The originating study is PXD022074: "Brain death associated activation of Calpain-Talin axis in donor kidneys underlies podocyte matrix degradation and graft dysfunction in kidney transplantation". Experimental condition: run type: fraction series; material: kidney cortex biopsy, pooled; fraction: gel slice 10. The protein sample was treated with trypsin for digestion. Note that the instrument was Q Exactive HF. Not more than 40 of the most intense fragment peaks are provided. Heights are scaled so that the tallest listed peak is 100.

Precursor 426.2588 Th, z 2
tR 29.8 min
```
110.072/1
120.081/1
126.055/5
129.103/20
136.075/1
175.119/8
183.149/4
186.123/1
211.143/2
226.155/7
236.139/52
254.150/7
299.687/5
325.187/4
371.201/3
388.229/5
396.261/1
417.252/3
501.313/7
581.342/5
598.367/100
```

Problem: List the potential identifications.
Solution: (+27.99)-PKPINVR
Estimated probability: 0.85

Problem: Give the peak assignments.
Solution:
598.367  y5
236.139  b2-H2O
175.119  y1
501.313  y4
254.150  b2
226.155  a2
581.342  y5-NH3
299.687  y5^2
126.055  b1
388.229  y3
325.187  int PIN
183.149  int PI-CO
371.201  y3-NH3
417.252  precursor-H2O^2
211.143  int PI

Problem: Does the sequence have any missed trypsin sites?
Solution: None were missed.

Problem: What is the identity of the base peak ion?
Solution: It is y5 at m/z 598.367: the last 5 residues (PINVR), charge 1+.

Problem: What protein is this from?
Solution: Ezrin (EZR, P15311), residues 2 to 8 (not unique: other genes encoding it, 1).

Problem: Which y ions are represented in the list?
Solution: y1, y3, y4 and y5.